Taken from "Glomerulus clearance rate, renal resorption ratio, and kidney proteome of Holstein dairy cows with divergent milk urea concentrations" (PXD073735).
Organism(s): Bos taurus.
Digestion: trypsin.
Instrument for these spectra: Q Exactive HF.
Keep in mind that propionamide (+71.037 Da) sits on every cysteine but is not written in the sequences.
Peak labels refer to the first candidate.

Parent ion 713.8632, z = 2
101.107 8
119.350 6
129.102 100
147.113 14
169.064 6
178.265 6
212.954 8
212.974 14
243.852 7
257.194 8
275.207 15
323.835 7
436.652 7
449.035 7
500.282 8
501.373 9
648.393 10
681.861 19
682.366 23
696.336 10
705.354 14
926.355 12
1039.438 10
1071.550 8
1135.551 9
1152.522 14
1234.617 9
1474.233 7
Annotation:
147.113,y1
275.207,y2
501.373,y4
926.355,b7
1039.438,b8
1152.522,b9
129.102,y1-H2O
257.194,y2-H2O
101.107,a1
681.861,parent-CH4SO^2
705.354,parent-NH3^2
682.366,parent-CH4SO^2+i
Proposed sequence: KYM[Oxidation]EENDLLKK
How sure: 99%
Other candidates: none close
Formula: C62H103N15O21S | Error: -3.9 ppm | Bond coverage: 4 of 10 | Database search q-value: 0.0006 | Protein match: B-cell receptor-associated protein (BCAP31, Q5E9F1) | Measured neutral mass: 1425.712 Da